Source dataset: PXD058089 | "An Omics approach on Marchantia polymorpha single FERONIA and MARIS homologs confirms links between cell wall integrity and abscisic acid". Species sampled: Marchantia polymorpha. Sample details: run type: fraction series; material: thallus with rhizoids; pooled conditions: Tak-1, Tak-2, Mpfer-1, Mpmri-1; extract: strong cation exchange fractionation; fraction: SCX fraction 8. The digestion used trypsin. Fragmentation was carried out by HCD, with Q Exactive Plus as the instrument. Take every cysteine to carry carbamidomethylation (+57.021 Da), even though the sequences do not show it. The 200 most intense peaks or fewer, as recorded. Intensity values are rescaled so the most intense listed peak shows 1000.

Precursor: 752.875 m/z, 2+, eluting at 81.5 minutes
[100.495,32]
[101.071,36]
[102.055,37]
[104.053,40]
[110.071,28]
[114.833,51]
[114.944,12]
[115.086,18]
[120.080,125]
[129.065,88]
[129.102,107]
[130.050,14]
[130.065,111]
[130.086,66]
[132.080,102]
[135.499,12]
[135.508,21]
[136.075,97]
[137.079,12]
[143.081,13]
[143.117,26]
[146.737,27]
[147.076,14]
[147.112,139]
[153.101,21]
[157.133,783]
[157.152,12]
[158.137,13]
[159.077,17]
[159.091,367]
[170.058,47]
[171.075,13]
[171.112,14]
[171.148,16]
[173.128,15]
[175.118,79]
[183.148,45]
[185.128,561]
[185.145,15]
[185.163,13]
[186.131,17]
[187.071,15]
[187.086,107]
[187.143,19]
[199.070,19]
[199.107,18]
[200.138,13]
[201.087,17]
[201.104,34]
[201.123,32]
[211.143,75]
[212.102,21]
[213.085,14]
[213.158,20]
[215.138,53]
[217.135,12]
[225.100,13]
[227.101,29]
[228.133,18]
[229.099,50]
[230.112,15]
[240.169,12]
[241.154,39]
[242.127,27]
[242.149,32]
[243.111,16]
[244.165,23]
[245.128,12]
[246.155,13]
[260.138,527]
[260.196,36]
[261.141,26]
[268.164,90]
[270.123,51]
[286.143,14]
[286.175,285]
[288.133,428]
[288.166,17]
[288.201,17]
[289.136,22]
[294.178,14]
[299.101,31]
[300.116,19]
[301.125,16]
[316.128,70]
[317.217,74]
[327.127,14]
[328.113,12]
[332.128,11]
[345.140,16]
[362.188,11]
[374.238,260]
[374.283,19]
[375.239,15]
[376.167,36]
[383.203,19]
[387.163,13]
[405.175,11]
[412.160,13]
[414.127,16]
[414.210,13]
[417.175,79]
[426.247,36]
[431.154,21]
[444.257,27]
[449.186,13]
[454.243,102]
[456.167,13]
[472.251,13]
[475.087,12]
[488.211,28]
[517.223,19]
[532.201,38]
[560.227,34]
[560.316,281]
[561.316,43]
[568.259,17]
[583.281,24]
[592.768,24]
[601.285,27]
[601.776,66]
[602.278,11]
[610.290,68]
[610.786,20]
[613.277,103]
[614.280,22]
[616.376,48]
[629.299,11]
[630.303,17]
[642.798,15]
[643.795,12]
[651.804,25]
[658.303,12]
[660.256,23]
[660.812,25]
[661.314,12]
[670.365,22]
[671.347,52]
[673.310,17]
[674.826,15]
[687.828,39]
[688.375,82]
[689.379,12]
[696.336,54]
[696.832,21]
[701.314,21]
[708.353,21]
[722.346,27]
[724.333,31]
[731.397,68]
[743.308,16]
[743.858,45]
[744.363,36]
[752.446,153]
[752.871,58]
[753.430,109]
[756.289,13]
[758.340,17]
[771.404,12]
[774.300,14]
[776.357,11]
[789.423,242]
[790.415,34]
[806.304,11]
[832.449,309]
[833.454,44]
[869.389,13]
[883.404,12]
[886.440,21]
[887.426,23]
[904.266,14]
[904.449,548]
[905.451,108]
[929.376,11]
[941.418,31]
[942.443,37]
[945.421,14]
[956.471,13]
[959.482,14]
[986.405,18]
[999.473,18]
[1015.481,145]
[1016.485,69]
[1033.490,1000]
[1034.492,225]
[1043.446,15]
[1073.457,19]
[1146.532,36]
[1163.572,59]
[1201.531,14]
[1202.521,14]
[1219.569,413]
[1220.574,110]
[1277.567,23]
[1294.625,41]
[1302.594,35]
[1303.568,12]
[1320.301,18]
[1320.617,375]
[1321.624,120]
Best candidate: AITWEDTQWGGLK, 0.99
Molecular formula: C69H101N17O21
Share of listed intensity explained: 68%
Bonds covered: 11 of 12
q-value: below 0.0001
From protein: methionine--tRNA ligase (AXG93_4022s1150, A0A176W0G5)
Residues: 629-641
Species: Marchantia polymorpha
Order not shown by the fragments: A1-I2
Annotation:
Q immonium: 101.071
E immonium: 102.055
y(1)-H2O: 129.102
y(1)-NH3: 130.086
internal-GL-CO: 143.117
y(1): 147.112
a(2): 157.133
a(2) M+1: 158.137
W immonium: 159.091
internal-GL: 171.112
b(2): 185.128
b(2) M+1: 186.131
internal-IT-CO: 187.143
internal-TQ-H2O: 212.102
internal-IT: 215.138
internal-GGL: 228.133
internal-TQ: 230.112
internal-TW-CO: 260.138
y(2): 260.196
internal-TW-CO M+1: 261.141
b(3)-H2O: 268.164
internal-TW-H2O: 270.123
b(3): 286.175
internal-TW: 288.133
internal-TW M+1: 289.136
internal-WE: 316.128
y(3): 317.217
internal-DTQ-H2O: 327.127
internal-DTQ: 345.140
y(4): 374.238
y(4) M+1: 375.239
internal-WGGL: 414.210
internal-TWE: 417.175
internal-WED: 431.154
a(4): 444.257
b(4)-H2O: 454.243
b(4): 472.251
internal-TWED: 532.201
y(5): 560.316
y(5) M+1: 561.316
b(5)-H2O: 583.281
y(10)-H2O++: 601.285
y(10)-NH3++: 601.776
y(10)-NH3++ M+1: 602.278
y(10)++: 610.290
y(10)++ M+1: 610.786
y(11)-H2O++: 651.804
y(11)++: 660.812
y(11)++ M+1: 661.314
y(6)-NH3: 671.347
y(6): 688.375
y(6) M+1: 689.379
y(12)-H2O++: 708.353
precursor++: 752.871
y(7)-H2O: 771.404
y(7): 789.423
y(8)-H2O: 886.440
y(8)-NH3: 887.426
y(8): 904.449
y(8) M+1: 905.451
b(8): 945.421
y(9)-H2O: 1015.481
y(9)-H2O M+1: 1016.485
y(9): 1033.490
y(9) M+1: 1034.492
y(10): 1219.569
y(10) M+1: 1220.574
y(11): 1320.617
y(11) M+1: 1321.624